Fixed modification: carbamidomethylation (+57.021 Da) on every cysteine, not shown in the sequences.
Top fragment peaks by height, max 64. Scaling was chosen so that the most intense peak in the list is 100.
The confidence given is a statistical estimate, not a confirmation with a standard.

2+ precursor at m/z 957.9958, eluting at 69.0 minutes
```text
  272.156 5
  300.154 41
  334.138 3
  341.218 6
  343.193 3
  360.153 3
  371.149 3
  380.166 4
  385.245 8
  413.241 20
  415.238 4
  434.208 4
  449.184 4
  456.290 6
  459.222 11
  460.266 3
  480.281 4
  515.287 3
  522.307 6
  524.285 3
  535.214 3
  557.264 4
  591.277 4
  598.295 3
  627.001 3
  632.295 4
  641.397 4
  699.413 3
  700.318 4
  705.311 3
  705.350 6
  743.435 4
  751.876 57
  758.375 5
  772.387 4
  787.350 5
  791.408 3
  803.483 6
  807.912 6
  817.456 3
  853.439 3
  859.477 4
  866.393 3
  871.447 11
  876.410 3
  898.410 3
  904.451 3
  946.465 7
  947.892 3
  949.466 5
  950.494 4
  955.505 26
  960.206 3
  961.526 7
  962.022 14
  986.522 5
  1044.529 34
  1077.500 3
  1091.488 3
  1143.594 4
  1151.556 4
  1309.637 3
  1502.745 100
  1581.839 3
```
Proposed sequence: GELIPDFVPLELQDSSR (90%)
Calculated monoisotopic mass: 1913.9735 Da
Error: +1.9 ppm
Explained intensity: 59%
Fragment annotation: a3 (272.156), b3 (300.154), int(PDF) (360.153), a4 (385.245), b4 (413.241), int(PDFV) (459.222), y6 (705.350), y13²⁺ (751.876), b7 (772.387), b8-H2O (853.439), b8 (871.447), precursor-NH3²⁺ (949.466), b9-H2O (950.494), y9 (1044.529), y10 (1143.594), y13 (1502.745)

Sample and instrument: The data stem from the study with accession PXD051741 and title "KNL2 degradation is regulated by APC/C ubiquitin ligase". The material is from Arabidopsis thaliana. Sample details: extract: IgG bead affinity purification, in-gel tryptic digest. Protease for the digest: trypsin. Spectra from maXis.